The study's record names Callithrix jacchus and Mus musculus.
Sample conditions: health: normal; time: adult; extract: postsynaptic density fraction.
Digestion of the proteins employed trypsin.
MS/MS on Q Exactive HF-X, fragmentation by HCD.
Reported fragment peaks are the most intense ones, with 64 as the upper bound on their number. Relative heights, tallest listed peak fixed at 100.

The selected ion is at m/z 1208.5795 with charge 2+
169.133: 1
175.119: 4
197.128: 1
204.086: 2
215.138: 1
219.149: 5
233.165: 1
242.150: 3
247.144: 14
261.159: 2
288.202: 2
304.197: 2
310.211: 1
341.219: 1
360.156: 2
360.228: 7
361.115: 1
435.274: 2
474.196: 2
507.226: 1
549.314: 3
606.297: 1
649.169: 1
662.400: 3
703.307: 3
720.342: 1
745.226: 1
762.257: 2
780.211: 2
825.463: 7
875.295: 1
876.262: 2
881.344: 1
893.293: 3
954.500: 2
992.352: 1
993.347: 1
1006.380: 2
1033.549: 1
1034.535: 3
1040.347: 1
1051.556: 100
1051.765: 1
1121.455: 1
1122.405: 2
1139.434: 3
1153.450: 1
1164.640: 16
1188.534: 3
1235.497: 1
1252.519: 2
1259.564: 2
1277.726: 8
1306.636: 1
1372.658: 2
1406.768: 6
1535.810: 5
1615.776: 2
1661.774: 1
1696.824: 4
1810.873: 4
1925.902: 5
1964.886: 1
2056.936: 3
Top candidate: VFIMDNC[+58.0055]EELIPEYLNFIR
Est. probability: 99%
Calculated mass: 2415.1491 Da | Share of listed intensity explained: 83% | Bonds covered: 17 of 18 | Observed mass: 2415.144 Da | Order taken from the database: V1-F2
Matched peaks:
1051.556  y8
1164.640  y9
247.144  b2
1277.726  y10
825.463  y6
360.228  b3
1406.768  y11
219.149  a2
1535.810  y12
1925.902  y15
175.119  y1
1696.824  y13
1810.873  y14
1139.434  b9
1034.535  y8-NH3
549.314  y4
662.400  y5
703.307  b6-NH3
2056.936  y16
1252.519  b10
1122.405  b9-NH3
954.500  y7
288.202  y2
435.274  y3
261.159  internal FI
360.156  internal IMD
507.226  internal FIMD
606.297  b5
881.344  b7
720.342  b6
233.165  internal FI-CO
361.115  internal MDN
1033.549  y8-H2O
1235.497  b10-NH3